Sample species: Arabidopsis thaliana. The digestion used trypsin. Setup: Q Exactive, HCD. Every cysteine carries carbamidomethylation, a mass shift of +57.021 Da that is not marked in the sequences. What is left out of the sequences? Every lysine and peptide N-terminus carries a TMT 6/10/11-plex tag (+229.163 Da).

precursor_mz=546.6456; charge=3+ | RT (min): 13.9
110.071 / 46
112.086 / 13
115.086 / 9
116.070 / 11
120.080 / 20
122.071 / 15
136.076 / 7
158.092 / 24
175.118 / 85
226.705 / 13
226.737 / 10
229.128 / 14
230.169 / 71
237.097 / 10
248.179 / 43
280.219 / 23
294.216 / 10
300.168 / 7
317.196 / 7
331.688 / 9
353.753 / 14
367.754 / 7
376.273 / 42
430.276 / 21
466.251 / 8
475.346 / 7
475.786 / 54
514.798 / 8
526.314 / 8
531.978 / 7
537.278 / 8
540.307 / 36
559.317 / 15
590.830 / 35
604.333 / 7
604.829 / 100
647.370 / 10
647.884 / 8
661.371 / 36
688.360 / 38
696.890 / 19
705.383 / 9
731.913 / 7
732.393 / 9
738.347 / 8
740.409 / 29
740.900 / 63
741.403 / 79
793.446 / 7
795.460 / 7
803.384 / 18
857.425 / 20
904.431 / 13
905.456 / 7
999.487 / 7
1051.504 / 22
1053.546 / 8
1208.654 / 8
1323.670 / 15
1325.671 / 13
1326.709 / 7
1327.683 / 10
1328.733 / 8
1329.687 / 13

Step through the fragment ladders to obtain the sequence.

Since the precursor at m/z 546.6456 has charge 3+, its neutral mass is 1636.915 Da.

y ions in order from the C-terminus, measured from water plus a proton (19.018):
y1 175.118: +156.100 = R
y(n) 430.276: +255.158 = a gap that could be R + V
y(n) 559.317: +129.041 = E
y(n) 688.360: +129.043 = E
y(n) 803.384: +115.024 = D
y(n) 904.431: +101.047 = T
y(n) 1051.504: +147.073 = F
Difference between MH+ and the last y ion: 586.42 = K(+229.16) with the terminal +229.16

These singly charged ions give only part of the sequence: KFTDEE{255.158}R.

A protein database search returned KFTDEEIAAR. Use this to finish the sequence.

- IAA: calculated 255.158, observed 255.158
Peptide mass: 1636.919 Da (calculated).

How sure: confident, 99%
Interpreted peaks:
imm. R-NH3	112.086
imm. F	120.080
y_1-NH3+	158.092
y_1+	175.118
y_2-NH3+	229.128
cleaved tag	230.169
b_1++	294.216
y_3-NH3+	300.168
b_2++	367.754
y_4+	430.276
b_4++	475.786
b_5++	540.307
y_5+	559.317
b_6++	604.829
b_7++	661.371
y_6+	688.360
b_8++	696.890
y_7+	803.384
y_8+	904.431
y_9+	1051.504
b_6+	1208.654